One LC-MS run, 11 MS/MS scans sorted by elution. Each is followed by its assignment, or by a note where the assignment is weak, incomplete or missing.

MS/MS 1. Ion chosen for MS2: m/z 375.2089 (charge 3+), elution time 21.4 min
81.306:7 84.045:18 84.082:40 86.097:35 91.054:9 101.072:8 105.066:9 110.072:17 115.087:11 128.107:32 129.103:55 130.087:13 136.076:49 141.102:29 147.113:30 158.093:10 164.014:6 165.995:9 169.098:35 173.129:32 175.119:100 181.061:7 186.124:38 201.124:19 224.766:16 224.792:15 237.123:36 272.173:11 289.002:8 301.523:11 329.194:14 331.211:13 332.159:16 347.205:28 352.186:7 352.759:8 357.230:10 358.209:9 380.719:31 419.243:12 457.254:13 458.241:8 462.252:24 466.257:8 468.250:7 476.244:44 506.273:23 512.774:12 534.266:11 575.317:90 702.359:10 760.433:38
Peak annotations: 84.045 (imm. E-H2O); 136.076 (imm. Y); 158.093 (y1-NH3); 173.129 (a2); 175.119 (y1); 201.124 (b2); 329.194 (y3-H2O); 347.205 (y3); 380.719 (y6++); 458.241 (y4-H2O); 462.252 (y7++); 476.244 (y4); 512.774 (y8++); 575.317 (y5); 760.433 (y6)
Interpretation: VTYK(cam)VEATR [90%]
Calculated monoisotopic mass: 1122.6033 Da
Error: +1.4 ppm
Intensity explained: 45%
Cleavages seen: 7 of 8
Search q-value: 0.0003
Order taken from the database: A7-T8

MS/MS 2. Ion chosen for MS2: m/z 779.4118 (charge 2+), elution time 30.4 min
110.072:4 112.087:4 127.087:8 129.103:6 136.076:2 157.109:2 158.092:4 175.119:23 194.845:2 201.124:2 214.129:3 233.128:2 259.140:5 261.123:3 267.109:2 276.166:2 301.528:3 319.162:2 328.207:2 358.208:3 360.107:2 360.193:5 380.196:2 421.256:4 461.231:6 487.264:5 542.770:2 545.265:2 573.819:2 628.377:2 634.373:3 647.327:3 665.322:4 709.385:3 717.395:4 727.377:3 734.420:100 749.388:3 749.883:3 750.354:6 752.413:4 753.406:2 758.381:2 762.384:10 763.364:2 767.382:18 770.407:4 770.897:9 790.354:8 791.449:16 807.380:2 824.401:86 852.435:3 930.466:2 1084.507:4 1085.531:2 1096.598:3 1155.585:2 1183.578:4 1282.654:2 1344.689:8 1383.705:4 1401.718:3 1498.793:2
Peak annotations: 112.087 (imm. R-NH3); 136.076 (imm. Y); 157.109 (y1-H2O); 158.092 (y1-NH3); 175.119 (y1); 201.124 (internal VT); 214.129 (b1); 233.128 (internal PY-CO); 259.140 (y2-NH3); 261.123 (internal PY); 276.166 (y2); 358.208 (y3-NH3); 360.193 (internal PYV); 461.231 (b8++); 717.395 (y6-NH3); 734.420 (y6); 770.407 (parent-H2O++); 770.897 (parent-NH3++); 807.380 (b7-NH3); 824.401 (b7); 1084.507 (b9); 1155.585 (a10); 1183.578 (b10); 1282.654 (b11); 1344.689 (y12); 1383.705 (b12)
Interpretation: (cam)-RPNANVDPYVVTR [80%]

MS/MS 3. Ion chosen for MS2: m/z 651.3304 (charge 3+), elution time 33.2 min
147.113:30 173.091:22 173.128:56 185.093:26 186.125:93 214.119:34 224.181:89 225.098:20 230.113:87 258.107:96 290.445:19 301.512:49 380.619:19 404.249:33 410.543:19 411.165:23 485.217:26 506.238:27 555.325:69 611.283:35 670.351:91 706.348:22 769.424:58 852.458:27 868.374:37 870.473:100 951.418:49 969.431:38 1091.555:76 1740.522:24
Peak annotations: 147.113 (y1); 173.091 (internal TA); 225.098 (internal SH); 230.113 (a2); 258.107 (b2); 411.165 (internal DGHT); 485.217 (b9++); 555.325 (y5); 670.351 (y6); 769.424 (y7); 852.458 (y8-H2O); 868.374 (b8); 870.473 (y8); 951.418 (b9-H2O); 969.431 (b9)
Interpretation: (cam)-AEVSHTADTITVDGHTIK [30%]; or AE(cam)VSHTADTITVDGHTIK [5%]
Too few site-determining ions to place the modification firmly.

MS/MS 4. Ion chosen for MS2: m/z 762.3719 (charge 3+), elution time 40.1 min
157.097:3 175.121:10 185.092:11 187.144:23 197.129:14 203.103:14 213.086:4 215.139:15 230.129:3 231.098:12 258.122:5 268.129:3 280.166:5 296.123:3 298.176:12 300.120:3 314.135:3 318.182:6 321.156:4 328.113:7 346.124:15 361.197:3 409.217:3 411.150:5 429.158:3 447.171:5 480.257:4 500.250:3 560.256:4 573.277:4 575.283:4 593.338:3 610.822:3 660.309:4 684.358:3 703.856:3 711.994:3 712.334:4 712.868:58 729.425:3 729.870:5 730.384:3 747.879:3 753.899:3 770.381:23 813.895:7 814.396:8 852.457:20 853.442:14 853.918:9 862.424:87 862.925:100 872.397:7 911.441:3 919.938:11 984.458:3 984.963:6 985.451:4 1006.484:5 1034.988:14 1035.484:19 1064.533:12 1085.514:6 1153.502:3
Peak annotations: 157.097 (internal PS-CO); 175.121 (y1); 185.092 (internal PS); 187.144 (a2); 197.129 (b2-H2O); 203.103 (internal TT); 213.086 (internal DP); 215.139 (b2); 231.098 (internal TE); 296.123 (internal PDT-H2O); 298.176 (b3-H2O); 300.120 (internal DPS); 314.135 (internal PDT); 321.156 (y2-NH3); 328.113 (internal TED-H2O); 346.124 (internal TED); 361.197 (internal GFR); 409.217 (y3); 429.158 (internal EDPS); 447.171 (internal TTED); 480.257 (y4); 560.256 (b5); 593.338 (y5); 610.822 (y11++); 660.309 (internal PSN(deam)GFR); 684.358 (y12++); 703.856 (y13-H2O++); 712.868 (y13++); 770.381 (y14++); 813.895 (y15++); 814.396 (y15++ 13C); 852.457 (y8); 853.918 (y16-NH3++); 862.424 (y16++); 862.925 (y16++ 13C); 919.938 (y17++); 984.458 (y18++); 984.963 (y18++ 13C); 1034.988 (y19++); 1035.484 (y19++ 13C); 1064.533 (y10); 1085.514 (y20++)
Interpretation: ITTEDPSN(deam)GFRPDTGTIAAYR as its M+2 isotope [90%]
Calculated monoisotopic mass: 2282.0815 Da
Intensity explained: 86%
Cleavages seen: 16 of 20
Order taken from the database: P12-D13, T14-T16, A19-Y20

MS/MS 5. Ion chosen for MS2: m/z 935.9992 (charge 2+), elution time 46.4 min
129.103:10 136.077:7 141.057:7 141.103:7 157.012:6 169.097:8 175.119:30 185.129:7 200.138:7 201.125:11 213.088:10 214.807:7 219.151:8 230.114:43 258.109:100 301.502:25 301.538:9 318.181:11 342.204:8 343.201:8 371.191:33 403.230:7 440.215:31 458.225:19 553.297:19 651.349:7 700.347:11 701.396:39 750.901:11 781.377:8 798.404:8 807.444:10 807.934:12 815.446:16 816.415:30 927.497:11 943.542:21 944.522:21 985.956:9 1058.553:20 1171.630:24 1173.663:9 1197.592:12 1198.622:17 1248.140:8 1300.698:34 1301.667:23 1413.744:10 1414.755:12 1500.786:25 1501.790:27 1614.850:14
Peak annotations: 175.119 (y1); 230.114 (a2); 258.109 (b2); 343.201 (a3); 371.191 (b3); 403.230 (y3); 440.215 (b4-H2O); 458.225 (b4); 553.297 (b5-H2O); 700.347 (b6); 701.396 (y6); 750.901 (y13++); 798.404 (y7-NH3); 807.444 (y14++); 815.446 (y7); 927.497 (parent-NH3++); 943.542 (y8); 1058.553 (y9); 1171.630 (y10); 1300.698 (y11); 1413.744 (y12); 1414.755 (y12 13C); 1500.786 (y13); 1501.790 (y13 13C)
Interpretation: (cam)-AEISLELDKNGLQVER [70%]

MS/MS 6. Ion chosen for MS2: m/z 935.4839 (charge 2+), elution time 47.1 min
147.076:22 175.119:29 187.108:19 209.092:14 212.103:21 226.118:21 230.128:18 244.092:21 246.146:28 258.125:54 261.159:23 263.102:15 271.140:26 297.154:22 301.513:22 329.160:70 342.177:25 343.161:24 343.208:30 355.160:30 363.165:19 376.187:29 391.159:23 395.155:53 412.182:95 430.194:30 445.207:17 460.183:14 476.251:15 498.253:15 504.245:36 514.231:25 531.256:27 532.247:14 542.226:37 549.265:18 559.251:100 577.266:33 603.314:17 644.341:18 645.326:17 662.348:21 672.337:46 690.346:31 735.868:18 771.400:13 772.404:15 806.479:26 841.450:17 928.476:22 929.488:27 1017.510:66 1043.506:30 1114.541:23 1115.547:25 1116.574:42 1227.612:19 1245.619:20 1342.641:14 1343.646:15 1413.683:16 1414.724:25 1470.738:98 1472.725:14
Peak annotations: 175.119 (y1); 271.140 (b3); 342.177 (b4); 549.265 (y12-NH3++); 841.450 (y9); 928.476 (y10); 1043.506 (y11); 1114.541 (y12); 1115.547 (y12 13C); 1227.612 (y13); 1342.641 (y14); 1343.646 (y14 13C); 1413.683 (y15)
Interpretation: AAQALADLADSGPAAEAVAR as its M+2 isotope [90%]
Calculated monoisotopic mass: 1866.9436 Da
Intensity explained: 15%
Cleavages seen: 10 of 19
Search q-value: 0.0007
Order taken from the database: A1-Q3, G12-A19

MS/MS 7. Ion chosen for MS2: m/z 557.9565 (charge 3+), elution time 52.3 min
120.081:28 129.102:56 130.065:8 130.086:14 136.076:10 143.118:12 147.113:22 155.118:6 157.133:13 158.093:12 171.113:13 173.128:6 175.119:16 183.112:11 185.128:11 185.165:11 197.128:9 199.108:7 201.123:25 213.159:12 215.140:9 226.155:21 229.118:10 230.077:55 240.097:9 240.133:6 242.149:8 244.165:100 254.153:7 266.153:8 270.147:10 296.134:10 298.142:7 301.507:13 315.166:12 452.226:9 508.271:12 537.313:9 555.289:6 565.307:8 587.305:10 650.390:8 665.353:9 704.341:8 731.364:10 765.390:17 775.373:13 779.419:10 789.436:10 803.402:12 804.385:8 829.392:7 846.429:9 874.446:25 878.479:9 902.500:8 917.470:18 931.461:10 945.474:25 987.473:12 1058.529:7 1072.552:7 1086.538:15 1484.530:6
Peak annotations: 120.081 (imm. F); 129.102 (y1-H2O); 130.086 (y1-NH3); 147.113 (y1); 226.155 (y2-H2O); 230.077 (b3); 244.165 (y2); 296.134 (internal TGH); 315.166 (internal GVTG); 508.271 (y8++); 587.305 (y10++); 665.353 (y12++); 765.390 (y6); 878.479 (y7); 1072.552 (y9)
Interpretation: GGDLGVTGHIGW(diox)FVPK [85%]
Calculated monoisotopic mass: 1670.8417 Da
Error: +3.6 ppm
Intensity explained: 43%
Cleavages seen: 9 of 15
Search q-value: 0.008
Order taken from the database: G1-D3, G5-V6, G11-V14

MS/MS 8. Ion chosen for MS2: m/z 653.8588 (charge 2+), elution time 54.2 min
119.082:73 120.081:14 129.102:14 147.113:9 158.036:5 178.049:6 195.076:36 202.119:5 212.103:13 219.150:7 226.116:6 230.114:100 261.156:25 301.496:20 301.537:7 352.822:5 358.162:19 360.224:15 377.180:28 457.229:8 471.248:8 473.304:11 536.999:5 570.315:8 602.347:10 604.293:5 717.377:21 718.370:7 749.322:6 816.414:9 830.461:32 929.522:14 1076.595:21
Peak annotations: 120.081 (imm. F); 129.102 (y1-H2O); 147.113 (y1); 202.119 (a2); 212.103 (b2-H2O); 230.114 (b2); 261.156 (y2); 358.162 (internal LDE); 360.224 (y3); 377.180 (b3); 457.229 (internal VLDE); 471.248 (internal LDEL); 473.304 (y4); 602.347 (y5); 717.377 (y6); 830.461 (y7); 929.522 (y8); 1076.595 (y9)
Interpretation: TQFVLDELVNK as its M+1 isotope [99%]
Calculated monoisotopic mass: 1304.6976 Da
Intensity explained: 64%
Cleavages seen: 9 of 10
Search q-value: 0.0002
Order taken from the database: T1-Q2

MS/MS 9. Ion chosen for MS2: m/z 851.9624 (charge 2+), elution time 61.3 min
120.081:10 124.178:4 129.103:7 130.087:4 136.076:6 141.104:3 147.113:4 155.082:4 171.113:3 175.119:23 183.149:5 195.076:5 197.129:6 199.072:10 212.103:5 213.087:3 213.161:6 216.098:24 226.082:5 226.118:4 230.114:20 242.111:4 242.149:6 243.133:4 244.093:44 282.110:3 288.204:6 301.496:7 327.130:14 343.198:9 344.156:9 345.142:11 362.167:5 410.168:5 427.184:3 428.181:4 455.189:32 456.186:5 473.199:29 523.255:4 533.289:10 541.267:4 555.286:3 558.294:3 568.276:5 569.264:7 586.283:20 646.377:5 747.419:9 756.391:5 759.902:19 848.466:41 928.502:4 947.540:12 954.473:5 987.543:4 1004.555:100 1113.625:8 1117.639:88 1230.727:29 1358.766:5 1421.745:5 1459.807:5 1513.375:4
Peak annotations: 171.113 (internal LG); 175.119 (y1); 212.103 (internal TQ-H2O); 216.098 (a2); 226.082 (b2-H2O); 230.114 (internal TQ); 242.149 (internal QI); 244.093 (b2); 288.204 (y2); 327.130 (b3-H2O); 343.198 (internal TQI); 345.142 (b3); 455.189 (b4-H2O); 473.199 (b4); 533.289 (y4); 568.276 (b5-H2O); 586.283 (b5); 646.377 (y5); 747.419 (y6); 756.391 (b7); 848.466 (y7); 947.540 (y8); 1004.555 (y9); 1117.639 (y10); 1230.727 (y11)
Interpretation: (cam)-GETQILGVTTLNMLR [55%]; or GE(cam)TQILGVTTLNMLR [15%]
Too few site-determining ions to place the modification firmly.

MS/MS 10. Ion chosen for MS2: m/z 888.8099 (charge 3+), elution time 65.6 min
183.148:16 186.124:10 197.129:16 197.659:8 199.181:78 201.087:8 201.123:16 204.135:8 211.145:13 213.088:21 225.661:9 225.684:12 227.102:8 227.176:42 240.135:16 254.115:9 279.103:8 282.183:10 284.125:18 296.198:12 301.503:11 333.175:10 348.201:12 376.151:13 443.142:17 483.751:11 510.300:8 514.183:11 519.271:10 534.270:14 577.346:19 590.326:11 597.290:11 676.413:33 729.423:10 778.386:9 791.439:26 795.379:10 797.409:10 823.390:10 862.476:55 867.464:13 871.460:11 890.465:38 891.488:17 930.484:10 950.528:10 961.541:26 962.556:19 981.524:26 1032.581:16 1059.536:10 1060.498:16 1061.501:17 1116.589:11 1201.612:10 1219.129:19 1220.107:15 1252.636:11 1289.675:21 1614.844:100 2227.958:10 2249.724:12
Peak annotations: 183.148 (internal PL-CO); 199.181 (a2); 201.123 (internal LS); 211.145 (internal PL); 227.102 (internal EP); 227.176 (b2); 284.125 (internal GEP); 296.198 (b3-H2O); 348.201 (internal PLH); 577.346 (y5); 676.413 (y6); 791.439 (y7); 862.476 (y8); 961.541 (y9); 981.524 (y18++); 1032.581 (y10); 1219.129 (y23++); 1289.675 (y12); 1614.844 (y15)
Interpretation: LLSTTGEPLHPLDEQAVADVFALAR as its M+1 isotope [90%]
Calculated monoisotopic mass: 2662.3966 Da
Intensity explained: 51%
Cleavages seen: 10 of 24
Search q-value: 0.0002
Order taken from the database: S3-E7, P8-H10, P11-D13, E14-Q15, F21-R25

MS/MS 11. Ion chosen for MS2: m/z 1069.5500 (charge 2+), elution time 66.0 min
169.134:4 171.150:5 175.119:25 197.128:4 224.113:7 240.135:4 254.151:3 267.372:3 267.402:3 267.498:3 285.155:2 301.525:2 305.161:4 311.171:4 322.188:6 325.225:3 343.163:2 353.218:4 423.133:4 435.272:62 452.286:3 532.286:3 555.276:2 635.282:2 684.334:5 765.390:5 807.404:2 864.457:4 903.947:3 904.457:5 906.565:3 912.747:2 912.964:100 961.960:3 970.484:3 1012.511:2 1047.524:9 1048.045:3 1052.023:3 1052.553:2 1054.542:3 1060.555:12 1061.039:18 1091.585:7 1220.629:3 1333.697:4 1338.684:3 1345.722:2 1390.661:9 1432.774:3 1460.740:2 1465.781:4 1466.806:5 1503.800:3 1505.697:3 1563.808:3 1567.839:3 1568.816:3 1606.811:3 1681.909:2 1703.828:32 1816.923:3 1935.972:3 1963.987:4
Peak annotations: 171.150 (a2); 175.119 (y1); 285.155 (internal NAV); 305.161 (y2-NH3); 322.188 (y2); 435.272 (y3); 532.286 (y4-H2O); 635.282 (b7); 765.390 (y7); 864.457 (y8); 961.960 (y19-NH3++); 970.484 (y19++); 1047.524 (b11); 1060.555 (parent-H2O++); 1061.039 (parent-NH3++); 1091.585 (y10); 1220.629 (y11); 1333.697 (y12); 1432.774 (y13); 1460.740 (b15); 1503.800 (y14); 1703.828 (b18); 1816.923 (b19); 1935.972 (a20); 1963.987 (b20)
Interpretation: VVDGAGNAVLEQVVSAGDIFR and a sodium ion in place of a proton (+21.982 Da), position not fixed by the fragments [90%]

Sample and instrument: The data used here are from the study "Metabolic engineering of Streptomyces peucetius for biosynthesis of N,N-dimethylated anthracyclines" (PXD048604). Species: Streptomyces peucetius subsp. caesius. Enzyme: trypsin. The instrument was Q Exactive HF, and the fragmentation method was HCD.